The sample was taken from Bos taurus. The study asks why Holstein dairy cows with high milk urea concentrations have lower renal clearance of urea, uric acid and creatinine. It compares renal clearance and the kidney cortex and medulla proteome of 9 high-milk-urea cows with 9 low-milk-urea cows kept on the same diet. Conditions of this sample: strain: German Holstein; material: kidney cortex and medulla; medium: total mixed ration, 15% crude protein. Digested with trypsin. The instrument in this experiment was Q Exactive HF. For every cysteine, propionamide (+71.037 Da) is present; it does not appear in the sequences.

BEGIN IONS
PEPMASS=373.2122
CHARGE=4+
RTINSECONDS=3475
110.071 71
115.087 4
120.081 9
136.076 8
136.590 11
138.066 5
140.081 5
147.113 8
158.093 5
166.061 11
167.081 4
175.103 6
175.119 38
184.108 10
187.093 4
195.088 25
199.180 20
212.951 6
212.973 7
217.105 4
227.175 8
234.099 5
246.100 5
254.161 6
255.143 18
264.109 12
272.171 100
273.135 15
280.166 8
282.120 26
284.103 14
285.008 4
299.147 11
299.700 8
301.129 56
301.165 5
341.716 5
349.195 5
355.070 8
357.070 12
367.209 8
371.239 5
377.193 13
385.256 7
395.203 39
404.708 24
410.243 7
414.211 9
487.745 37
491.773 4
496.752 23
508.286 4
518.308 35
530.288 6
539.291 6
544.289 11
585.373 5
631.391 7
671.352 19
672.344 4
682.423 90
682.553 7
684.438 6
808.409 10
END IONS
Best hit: HGSIIYHPSLLPR
Conf.: medium
Not ruled out: HGSIIYHPSILPR (very low)
Mass alone cannot separate the I and L versions.
Fragment assignments (first sequence): y1 at 175.119 | y2 at 272.171 | y2 2+ at 136.590 | y3 at 385.256 | y5 at 585.373 | y6 at 682.423 | y6 2+ at 341.716 | y7 2+ at 410.243 | y8 2+ at 491.773 | b2 at 195.088 | b3 at 282.120 | b4 at 395.203 | b5 at 508.286 | b6 at 671.352 | b7 at 808.409 | b7 2+ at 404.708 | b9 2+ at 496.752 | y1-NH3 at 158.093 | y2-H2O at 254.161 | y2-NH3 at 255.143 | b3-H2O at 264.109 | b4-H2O at 377.193 | b9-H2O 2+ at 487.745 | b10-H2O 2+ at 544.289 | a4 at 367.209 | int. II-CO at 199.180 | int. II at 227.175 | int. YH-CO at 273.135 | int. YH at 301.129 | int. IYH at 414.211 | immonium H at 110.071 | immonium Y at 136.076